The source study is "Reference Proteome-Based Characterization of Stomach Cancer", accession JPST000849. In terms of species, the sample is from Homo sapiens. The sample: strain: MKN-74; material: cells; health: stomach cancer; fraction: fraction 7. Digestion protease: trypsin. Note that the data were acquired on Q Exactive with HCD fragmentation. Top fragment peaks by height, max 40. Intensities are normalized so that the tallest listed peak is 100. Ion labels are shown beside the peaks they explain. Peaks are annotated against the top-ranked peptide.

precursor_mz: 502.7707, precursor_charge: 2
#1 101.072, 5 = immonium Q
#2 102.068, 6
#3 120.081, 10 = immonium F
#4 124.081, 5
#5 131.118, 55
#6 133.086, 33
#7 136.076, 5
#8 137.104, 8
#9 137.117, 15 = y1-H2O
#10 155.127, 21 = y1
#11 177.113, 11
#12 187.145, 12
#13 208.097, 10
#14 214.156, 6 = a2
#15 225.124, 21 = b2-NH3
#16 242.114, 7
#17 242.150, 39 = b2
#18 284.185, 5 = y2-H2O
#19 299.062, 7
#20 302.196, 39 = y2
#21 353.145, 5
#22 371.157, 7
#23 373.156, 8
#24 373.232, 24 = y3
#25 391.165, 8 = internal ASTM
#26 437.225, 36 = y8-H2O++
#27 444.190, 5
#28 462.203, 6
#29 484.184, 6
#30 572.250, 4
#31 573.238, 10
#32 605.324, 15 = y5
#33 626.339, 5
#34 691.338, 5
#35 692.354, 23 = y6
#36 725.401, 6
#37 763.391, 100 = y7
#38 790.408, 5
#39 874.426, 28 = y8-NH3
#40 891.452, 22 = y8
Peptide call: IQASTMAFK(+8.01)
ID confidence: 0.99
Modifications: a heavy SILAC label on K9 | Molecular formula: C38[13C]6H73N9[15N]2O13S | Backbone bonds with an ion: 7 of 8 | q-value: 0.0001 | Neutral mass: 1003.527 Da | Order taken from the database: T5-M6